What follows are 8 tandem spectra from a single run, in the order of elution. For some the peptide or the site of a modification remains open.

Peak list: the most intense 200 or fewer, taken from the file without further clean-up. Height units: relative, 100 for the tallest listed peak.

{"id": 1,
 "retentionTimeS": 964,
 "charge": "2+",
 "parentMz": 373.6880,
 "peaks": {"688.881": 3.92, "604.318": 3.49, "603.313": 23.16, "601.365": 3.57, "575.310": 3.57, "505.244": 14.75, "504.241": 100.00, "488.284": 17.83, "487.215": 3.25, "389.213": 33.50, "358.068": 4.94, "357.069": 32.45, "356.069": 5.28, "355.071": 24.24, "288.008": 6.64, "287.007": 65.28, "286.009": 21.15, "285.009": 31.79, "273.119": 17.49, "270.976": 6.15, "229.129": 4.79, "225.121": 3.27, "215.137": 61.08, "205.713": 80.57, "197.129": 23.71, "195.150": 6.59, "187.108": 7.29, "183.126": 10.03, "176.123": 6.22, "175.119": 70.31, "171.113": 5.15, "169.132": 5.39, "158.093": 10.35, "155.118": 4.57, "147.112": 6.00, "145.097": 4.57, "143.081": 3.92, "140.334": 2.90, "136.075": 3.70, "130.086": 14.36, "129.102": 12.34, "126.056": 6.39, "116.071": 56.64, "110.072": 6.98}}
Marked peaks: nothing assigned
Peptide candidates: none found
Observed mass: 745.361 Da

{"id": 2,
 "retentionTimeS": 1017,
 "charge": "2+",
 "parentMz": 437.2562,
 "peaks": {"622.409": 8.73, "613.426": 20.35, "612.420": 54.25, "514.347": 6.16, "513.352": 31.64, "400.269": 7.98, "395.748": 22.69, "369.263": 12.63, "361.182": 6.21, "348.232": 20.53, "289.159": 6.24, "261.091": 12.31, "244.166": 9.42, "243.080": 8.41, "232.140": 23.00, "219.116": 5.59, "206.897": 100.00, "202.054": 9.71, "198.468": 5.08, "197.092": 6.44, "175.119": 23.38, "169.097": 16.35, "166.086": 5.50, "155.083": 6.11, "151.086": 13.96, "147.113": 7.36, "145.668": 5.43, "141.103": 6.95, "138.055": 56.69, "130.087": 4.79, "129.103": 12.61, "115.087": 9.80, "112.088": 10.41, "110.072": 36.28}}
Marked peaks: nothing assigned
Peptide candidates: unidentified
Observed mass: 872.498 Da

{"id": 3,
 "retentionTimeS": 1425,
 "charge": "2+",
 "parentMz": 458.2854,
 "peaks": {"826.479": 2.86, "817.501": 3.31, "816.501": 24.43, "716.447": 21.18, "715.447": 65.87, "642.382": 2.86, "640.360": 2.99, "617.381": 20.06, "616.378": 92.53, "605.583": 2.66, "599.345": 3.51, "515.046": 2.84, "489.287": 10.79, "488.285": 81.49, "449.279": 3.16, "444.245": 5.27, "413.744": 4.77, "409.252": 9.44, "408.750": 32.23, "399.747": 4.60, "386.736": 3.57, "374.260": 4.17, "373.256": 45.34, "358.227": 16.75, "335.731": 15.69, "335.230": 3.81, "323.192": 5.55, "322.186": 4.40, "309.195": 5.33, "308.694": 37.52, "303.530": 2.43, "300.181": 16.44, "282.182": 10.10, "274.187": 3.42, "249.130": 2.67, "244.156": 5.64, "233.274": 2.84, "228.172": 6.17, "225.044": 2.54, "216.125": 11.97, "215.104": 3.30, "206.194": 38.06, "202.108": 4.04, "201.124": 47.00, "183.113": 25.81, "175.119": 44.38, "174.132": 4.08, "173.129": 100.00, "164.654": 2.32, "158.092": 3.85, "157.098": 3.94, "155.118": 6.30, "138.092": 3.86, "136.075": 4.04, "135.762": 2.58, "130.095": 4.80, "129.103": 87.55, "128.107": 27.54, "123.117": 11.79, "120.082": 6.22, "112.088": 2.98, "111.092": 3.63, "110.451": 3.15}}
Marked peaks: nothing assigned
Peptide candidates: unidentified
Observed mass: 914.556 Da

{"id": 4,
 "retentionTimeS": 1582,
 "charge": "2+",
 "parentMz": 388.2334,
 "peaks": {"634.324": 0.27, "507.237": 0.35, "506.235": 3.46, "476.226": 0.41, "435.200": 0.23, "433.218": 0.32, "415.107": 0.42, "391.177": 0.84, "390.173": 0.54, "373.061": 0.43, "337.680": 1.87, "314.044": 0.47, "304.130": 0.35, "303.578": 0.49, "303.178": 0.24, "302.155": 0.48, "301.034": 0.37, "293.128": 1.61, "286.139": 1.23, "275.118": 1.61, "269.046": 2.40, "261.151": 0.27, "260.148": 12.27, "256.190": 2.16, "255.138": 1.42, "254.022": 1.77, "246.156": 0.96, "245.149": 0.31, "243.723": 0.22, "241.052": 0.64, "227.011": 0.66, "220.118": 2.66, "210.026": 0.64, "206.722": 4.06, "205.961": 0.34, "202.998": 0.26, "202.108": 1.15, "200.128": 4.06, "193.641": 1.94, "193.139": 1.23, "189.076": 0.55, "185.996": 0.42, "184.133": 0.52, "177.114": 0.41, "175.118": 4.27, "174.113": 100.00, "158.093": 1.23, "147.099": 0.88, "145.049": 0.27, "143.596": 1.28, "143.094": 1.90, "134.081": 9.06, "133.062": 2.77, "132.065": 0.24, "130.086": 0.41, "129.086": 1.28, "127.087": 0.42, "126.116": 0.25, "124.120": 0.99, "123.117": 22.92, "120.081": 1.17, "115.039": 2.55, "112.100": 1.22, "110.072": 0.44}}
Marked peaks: nothing assigned
Peptide candidates: not identified
Observed mass: 774.452 Da

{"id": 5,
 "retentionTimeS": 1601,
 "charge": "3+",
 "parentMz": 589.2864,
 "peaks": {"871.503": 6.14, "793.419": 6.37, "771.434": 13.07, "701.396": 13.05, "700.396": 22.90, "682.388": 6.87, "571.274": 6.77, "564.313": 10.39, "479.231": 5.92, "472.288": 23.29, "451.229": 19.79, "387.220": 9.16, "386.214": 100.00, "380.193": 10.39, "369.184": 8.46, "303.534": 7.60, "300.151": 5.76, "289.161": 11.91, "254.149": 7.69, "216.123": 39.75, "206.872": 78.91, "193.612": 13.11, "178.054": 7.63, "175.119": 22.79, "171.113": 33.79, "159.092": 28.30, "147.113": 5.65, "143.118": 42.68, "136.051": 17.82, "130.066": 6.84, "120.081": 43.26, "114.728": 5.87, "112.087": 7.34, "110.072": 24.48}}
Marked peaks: nothing assigned
Peptide candidates: no reliable match
Observed mass: 1764.837 Da

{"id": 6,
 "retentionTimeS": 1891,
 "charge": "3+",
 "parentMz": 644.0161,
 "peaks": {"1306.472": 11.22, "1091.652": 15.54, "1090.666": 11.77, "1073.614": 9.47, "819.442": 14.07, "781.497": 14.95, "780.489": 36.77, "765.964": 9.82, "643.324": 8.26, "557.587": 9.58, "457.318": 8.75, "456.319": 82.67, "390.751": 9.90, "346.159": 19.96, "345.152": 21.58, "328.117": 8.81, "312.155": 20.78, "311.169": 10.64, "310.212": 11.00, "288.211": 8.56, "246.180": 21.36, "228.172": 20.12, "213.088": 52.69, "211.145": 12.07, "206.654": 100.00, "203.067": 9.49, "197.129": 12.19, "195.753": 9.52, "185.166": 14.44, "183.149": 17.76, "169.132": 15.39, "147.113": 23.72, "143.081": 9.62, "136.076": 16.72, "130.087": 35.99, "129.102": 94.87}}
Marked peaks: nothing assigned
Peptide candidates: no reliable match
Observed mass: 1929.026 Da

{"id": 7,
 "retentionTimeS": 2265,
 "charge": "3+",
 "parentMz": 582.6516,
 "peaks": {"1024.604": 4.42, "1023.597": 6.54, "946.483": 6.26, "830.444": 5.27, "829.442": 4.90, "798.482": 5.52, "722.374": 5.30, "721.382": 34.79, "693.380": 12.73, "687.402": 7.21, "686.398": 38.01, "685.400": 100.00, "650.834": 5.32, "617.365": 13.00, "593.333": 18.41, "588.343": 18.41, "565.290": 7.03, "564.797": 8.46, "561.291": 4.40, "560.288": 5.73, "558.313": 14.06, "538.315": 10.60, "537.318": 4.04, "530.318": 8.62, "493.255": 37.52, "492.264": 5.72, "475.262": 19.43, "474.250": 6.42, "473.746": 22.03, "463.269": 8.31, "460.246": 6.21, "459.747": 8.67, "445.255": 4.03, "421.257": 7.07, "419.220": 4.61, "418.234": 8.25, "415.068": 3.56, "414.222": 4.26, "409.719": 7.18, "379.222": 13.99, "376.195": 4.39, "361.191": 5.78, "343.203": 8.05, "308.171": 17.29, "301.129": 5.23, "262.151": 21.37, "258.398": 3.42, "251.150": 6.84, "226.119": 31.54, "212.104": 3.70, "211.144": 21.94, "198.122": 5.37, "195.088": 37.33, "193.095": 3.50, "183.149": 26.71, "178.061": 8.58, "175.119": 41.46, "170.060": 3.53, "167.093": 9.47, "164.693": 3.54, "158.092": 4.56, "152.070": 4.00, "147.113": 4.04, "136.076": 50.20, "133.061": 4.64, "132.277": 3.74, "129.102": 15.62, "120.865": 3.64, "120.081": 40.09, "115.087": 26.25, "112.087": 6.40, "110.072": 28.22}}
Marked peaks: nothing assigned
Peptide candidates: none found
Observed mass: 1744.933 Da

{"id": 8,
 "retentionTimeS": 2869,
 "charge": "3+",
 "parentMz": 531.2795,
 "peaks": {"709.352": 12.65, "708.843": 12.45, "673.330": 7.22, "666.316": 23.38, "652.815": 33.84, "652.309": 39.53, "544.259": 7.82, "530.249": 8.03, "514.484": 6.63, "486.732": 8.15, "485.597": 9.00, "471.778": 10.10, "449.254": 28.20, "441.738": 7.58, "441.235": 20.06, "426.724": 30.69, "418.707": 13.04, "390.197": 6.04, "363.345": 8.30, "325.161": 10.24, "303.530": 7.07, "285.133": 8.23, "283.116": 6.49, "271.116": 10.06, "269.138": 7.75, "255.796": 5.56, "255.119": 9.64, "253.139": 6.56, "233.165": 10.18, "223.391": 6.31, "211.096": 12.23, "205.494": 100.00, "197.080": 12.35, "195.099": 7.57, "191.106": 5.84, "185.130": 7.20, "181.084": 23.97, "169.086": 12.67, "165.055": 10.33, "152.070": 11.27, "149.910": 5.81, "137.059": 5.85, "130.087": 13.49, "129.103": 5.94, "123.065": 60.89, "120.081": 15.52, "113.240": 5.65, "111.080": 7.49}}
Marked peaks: nothing assigned
Peptide candidates: none found
Observed mass: 1590.817 Da

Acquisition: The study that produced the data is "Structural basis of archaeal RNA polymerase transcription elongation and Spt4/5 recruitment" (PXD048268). Sample organism: Pyrococcus furiosus. Structure-function study of archaeal RNA polymerase and Spt4/5 in Pyrococcus furiosus. Affinity purification-mass spectrometry compared His-tagged RNA polymerase (rpoD-tagged strain) pulldowns with a His-tag-only control strain to identify interacting proteins, four replicates each. Proteolysis: trypsin. The instrument in this experiment was Q Exactive HF.